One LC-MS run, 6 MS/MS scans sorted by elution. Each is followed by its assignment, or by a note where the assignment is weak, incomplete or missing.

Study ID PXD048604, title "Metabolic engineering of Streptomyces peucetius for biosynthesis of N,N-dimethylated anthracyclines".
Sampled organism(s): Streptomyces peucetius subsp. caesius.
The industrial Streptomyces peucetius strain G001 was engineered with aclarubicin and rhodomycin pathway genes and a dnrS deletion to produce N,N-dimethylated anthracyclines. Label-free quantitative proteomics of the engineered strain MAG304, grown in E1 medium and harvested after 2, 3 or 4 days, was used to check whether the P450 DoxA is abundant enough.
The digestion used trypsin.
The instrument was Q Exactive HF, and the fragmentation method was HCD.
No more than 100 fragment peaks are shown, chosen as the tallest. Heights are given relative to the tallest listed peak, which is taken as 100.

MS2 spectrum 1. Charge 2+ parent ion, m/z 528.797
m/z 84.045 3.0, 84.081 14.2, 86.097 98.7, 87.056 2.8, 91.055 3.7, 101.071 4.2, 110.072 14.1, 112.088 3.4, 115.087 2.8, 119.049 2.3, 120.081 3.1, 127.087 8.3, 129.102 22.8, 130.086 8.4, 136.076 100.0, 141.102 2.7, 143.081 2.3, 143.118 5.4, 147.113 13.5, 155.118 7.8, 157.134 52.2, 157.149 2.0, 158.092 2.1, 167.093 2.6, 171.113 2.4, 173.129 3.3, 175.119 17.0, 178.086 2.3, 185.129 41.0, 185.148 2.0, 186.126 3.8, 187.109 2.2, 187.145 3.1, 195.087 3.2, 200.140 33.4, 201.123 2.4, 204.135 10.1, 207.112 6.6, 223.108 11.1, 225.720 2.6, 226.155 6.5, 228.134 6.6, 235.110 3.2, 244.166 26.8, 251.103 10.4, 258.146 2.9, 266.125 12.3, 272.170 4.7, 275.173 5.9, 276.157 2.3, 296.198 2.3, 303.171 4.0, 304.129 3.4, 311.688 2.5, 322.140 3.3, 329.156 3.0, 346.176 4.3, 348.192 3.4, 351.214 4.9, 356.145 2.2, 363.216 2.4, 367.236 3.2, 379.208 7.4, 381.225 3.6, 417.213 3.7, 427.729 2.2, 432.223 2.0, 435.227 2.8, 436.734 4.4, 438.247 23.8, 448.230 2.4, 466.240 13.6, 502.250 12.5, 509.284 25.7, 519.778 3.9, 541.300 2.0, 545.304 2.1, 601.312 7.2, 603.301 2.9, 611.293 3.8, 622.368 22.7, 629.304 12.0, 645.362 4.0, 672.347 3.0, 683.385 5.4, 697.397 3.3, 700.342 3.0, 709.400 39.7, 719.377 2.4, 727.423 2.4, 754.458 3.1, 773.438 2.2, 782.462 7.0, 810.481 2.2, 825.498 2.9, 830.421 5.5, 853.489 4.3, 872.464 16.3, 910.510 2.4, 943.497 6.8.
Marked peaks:
84.081 → imm. K-NH3
86.097 → imm. L/I
110.072 → imm. H
129.102 → y1-H2O
130.086 → y1-NH3
136.076 → imm. Y
147.113 → y1
157.134 → a2
167.093 → int(GH-CO)
173.129 → int(SL-CO)
185.129 → b2
195.087 → int(GH)
201.123 → int(SL)
207.112 → int(AY-CO)
223.108 → int(YS-CO)
226.155 → y2-H2O
235.110 → int(AY)
244.166 → y2
251.103 → int(YS)
266.125 → int(AGH)
303.171 → y6-NH3²⁺
304.129 → int(AYS-H2O)
311.688 → y6²⁺
322.140 → int(AYS)
348.192 → b3
363.216 → y3-H2O
379.208 → int(LAGH)
381.225 → y3
417.213 → b4-H2O
427.729 → y8-H2O²⁺
435.227 → b4
436.734 → y8²⁺
438.247 → y4
509.284 → y5
622.368 → y6
709.400 → y7
872.464 → y8
943.497 → y9
Candidate: LAYSLAGHPK
Certainty: 99%
Could also be: none
PTMs: none | Protein's organism: Streptomyces peucetius | Observed mass: 1055.579 Da

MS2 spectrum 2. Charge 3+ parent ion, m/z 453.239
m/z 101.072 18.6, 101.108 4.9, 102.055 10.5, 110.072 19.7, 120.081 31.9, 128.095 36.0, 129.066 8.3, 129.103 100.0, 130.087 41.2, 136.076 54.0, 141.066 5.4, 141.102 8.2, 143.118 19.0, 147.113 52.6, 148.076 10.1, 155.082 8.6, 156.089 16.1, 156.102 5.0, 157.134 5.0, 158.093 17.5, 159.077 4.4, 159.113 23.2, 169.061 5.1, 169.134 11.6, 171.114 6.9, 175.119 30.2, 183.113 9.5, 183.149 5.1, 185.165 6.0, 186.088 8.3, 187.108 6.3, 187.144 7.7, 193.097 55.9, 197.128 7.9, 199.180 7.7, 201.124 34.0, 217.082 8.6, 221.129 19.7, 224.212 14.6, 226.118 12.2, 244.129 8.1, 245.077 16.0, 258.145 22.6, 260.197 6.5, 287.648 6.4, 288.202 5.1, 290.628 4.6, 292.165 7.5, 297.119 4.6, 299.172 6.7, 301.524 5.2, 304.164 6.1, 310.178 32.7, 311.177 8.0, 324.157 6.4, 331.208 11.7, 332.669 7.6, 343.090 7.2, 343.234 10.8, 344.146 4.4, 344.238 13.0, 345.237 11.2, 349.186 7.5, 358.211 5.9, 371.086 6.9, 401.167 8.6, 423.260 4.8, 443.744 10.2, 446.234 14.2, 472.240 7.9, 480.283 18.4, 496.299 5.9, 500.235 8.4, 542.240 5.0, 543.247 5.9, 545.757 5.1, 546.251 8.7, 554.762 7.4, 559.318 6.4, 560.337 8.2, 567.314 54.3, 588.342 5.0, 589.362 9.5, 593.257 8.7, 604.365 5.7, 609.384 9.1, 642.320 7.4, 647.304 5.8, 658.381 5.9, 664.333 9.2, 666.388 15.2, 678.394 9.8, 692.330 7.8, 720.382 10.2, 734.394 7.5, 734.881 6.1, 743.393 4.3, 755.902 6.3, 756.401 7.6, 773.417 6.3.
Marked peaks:
101.108 → imm. K
102.055 → imm. E
129.103 → y1-H2O
130.087 → y1-NH3
136.076 → imm. Y
147.113 → y1
193.097 → a1
226.118 → int(VSG-H2O)
244.129 → int(VSG)
258.145 → int(SGL)
292.165 → y2-H2O
310.178 → y2
344.146 → int(DEV)
349.186 → b2
423.260 → y3
472.240 → int(KDEV)
480.283 → y4
567.314 → y5
593.257 → b4
664.333 → a5
666.388 → y6
692.330 → b5
Candidate: (cam)-YKDEVVSGLYK
Certainty: 55%
Could also be: YK(cam)DEVVSGLYK, 15%
These differ only in where the modification sits.
Observed mass: 1356.695 Da

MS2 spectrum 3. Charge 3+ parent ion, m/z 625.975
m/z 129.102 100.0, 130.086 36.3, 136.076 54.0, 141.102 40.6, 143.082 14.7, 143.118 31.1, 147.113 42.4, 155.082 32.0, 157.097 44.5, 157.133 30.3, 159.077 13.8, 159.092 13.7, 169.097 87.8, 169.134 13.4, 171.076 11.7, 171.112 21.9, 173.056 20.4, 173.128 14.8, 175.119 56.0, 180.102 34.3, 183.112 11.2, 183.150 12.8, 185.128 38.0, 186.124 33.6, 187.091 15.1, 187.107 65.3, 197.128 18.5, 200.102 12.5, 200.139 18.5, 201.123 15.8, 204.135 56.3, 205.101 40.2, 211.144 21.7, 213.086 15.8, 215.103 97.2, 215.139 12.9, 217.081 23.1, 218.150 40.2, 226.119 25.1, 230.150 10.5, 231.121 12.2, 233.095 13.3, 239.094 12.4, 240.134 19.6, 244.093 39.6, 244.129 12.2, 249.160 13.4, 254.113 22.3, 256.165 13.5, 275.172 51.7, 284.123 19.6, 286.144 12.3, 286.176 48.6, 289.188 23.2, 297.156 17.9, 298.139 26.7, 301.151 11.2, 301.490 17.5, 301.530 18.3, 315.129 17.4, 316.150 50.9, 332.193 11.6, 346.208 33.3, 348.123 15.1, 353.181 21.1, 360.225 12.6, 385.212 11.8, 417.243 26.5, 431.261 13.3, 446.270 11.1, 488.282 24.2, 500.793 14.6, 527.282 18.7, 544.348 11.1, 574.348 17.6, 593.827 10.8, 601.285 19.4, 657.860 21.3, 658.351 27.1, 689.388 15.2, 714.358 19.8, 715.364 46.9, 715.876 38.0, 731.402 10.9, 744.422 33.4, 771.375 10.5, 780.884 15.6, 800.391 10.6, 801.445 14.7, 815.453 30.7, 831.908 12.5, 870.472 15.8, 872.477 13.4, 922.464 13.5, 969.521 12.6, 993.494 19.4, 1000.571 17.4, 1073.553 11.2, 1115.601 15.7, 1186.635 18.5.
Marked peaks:
129.102 → y1-H2O
130.086 → y1-NH3
147.113 → y1
187.107 → a2
200.102 → int(GAA)
200.139 → y2-H2O
201.123 → y2-NH3
215.103 → b2
218.150 → y2
244.093 → int(DGA)
256.165 → int(LAA)
289.188 → y3
298.139 → b3-H2O
315.129 → int(DGAA)
316.150 → b3
348.123 → int(DTM)
360.225 → y4
431.261 → y5
500.793 → y10²⁺
544.348 → y6
593.827 → y12²⁺
657.860 → y14²⁺
715.364 → y15²⁺
744.422 → y8
780.884 → y16²⁺
815.453 → y9
1000.571 → y10
1115.601 → y11
1186.635 → y12
Candidate: VDTMDGAADK(cam)AAELAAAAK
Certainty: 55%
Could also be: VDTMDGAADKAAE(cam)LAAAAK, 20%
These differ only in where the modification sits.
Observed mass: 1874.903 Da

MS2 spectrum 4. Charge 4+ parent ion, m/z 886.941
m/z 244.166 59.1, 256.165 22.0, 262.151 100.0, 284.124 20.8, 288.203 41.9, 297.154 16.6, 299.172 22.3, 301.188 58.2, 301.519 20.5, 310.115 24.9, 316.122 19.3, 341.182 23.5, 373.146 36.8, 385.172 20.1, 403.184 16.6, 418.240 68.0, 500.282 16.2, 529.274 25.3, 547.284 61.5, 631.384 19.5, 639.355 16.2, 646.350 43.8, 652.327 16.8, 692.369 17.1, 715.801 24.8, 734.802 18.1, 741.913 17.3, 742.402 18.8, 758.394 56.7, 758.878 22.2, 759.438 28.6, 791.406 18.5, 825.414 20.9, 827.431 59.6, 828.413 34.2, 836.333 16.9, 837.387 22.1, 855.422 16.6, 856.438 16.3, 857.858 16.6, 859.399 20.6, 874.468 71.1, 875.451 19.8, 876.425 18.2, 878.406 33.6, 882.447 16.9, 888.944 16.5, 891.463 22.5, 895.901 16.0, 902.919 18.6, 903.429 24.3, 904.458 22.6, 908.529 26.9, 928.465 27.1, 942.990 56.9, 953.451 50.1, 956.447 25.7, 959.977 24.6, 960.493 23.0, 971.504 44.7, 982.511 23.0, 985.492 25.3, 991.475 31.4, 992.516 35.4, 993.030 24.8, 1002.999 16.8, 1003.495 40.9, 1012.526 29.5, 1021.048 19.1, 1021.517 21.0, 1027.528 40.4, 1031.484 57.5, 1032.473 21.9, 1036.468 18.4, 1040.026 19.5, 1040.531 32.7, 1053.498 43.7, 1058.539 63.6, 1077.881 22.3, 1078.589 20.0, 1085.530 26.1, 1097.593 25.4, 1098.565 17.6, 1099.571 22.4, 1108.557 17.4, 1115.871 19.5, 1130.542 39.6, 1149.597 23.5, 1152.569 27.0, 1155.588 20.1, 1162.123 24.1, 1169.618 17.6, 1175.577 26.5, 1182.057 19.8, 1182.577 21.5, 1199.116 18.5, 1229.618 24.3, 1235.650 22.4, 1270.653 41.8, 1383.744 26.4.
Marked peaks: nothing assigned
Candidate: no reliable match
Observed mass: 3543.735 Da

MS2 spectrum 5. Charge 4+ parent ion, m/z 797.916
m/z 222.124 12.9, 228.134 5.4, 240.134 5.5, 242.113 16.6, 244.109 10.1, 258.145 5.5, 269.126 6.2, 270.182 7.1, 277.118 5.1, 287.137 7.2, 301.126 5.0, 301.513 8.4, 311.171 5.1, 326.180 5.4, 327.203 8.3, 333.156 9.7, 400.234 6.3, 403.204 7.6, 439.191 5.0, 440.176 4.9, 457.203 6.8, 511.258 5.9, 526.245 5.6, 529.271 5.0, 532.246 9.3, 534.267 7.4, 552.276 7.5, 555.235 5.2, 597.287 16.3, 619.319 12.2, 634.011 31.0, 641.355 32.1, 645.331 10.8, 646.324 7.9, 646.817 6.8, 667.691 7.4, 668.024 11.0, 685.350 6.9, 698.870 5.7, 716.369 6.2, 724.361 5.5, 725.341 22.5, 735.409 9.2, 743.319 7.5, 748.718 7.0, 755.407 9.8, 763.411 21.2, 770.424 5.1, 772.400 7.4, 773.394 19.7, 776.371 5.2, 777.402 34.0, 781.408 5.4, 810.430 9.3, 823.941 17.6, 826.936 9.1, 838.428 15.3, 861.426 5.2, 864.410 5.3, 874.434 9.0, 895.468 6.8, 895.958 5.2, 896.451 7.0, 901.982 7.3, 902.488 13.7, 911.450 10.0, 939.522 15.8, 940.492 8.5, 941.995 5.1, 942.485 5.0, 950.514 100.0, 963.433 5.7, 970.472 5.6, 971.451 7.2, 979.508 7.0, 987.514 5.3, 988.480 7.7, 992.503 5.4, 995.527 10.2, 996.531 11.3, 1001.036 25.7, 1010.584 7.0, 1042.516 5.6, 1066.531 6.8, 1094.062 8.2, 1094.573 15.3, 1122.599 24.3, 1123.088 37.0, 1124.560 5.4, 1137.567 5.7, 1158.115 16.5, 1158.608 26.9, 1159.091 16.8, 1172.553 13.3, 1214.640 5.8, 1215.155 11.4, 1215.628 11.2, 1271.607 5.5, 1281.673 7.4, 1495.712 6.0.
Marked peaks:
242.113 → b3-H2O
269.126 → int(TAN-H2O)
270.182 → int(GVL)
287.137 → int(TAN)
326.180 → y3-NH3
327.203 → int(AAAL)
457.203 → b5-H2O
619.319 → int(PGVHLD)
634.011 → y19³⁺
641.355 → y13²⁺
667.691 → y20³⁺
668.024 → y20³⁺+i
698.870 → y14²⁺
743.319 → b8-NH3
748.718 → y22³⁺
755.407 → y15²⁺
772.400 → y23³⁺
823.941 → y16²⁺
896.451 → b18²⁺
901.982 → y18²⁺
902.488 → y18²⁺+i
911.450 → b28³⁺
939.522 → y10
941.995 → y19-NH3²⁺
950.514 → y19²⁺
992.503 → y20-NH3²⁺
1001.036 → y20²⁺
1094.062 → y21²⁺
1122.599 → y22²⁺
1158.115 → y23²⁺
1158.608 → y23²⁺+i
1214.640 → y24²⁺
1271.607 → b13-NH3
Candidate: STANTEGVLAGWTPGVHLDERGAAQAAALPAR selected as M+1
Certainty: 90%
Could also be: none
PTMs: none | Observed mass: 3187.635 Da (M+1 peak)

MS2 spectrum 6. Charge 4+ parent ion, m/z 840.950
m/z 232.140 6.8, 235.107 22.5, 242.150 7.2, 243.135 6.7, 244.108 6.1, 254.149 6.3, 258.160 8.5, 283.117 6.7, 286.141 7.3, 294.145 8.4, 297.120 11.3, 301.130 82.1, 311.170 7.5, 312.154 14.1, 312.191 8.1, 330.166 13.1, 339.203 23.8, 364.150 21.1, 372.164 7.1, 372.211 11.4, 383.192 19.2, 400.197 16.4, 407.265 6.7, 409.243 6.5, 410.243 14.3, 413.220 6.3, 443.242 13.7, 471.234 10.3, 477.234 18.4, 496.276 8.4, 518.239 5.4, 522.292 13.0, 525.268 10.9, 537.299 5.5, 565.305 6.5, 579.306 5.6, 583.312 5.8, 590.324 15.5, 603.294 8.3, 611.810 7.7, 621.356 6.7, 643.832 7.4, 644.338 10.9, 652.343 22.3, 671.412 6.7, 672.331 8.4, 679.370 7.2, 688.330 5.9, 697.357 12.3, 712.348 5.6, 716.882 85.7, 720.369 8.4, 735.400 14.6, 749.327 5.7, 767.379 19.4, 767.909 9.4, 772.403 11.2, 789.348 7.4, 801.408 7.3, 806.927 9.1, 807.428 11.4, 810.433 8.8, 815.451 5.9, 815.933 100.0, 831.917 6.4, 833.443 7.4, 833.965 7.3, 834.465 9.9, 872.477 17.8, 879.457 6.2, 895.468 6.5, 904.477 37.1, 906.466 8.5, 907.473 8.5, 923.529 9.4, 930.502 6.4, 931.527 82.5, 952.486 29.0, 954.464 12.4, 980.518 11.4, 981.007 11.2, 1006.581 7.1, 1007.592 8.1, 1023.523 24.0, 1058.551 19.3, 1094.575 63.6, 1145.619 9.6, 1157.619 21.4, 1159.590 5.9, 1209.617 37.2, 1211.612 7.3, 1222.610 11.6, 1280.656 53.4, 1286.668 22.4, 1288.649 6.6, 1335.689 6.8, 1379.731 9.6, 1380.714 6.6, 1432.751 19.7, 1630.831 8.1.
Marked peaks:
232.140 → y2
235.107 → b2
242.150 → int(LQ)
243.135 → int(EL)
254.149 → int(PGV)
286.141 → int(GVE)
312.154 → int(ELS-H2O)
312.191 → int(IPT)
330.166 → int(ELS)
339.203 → int(PLQ)
364.150 → b3
383.192 → int(PGVE)
409.243 → int(IPTP)
410.243 → int(PLQA)
477.234 → b4
496.276 → int(PGVEL)
537.299 → int(PTPLQ)
579.306 → b11²⁺
583.312 → int(PGVELS)
590.324 → b5
603.294 → y12-NH3²⁺
611.810 → y12²⁺
643.832 → b12²⁺
644.338 → b12²⁺+i
652.343 → y6
716.882 → y14²⁺
767.379 → y7
806.927 → y16-H2O²⁺
807.428 → y16-NH3²⁺
815.933 → y16²⁺
833.443 → b7
872.477 → y17²⁺
895.468 → y8
904.477 → b8
952.486 → y9
980.518 → y19²⁺
1023.523 → y10
1058.551 → b10
1094.575 → y11
1157.619 → b11
1222.610 → y12
1286.668 → b12
1335.689 → y13
1380.714 → b27-H2O²⁺
1432.751 → y14
1630.831 → y16
Candidate: AYELLKDAPGVELSEIPTPLQAAGKDASYVGR selected as M+2
Certainty: 99%
Could also be: none
PTMs: none | Protein's organism: Streptomyces peucetius | Observed mass: 3359.771 Da (M+2 peak)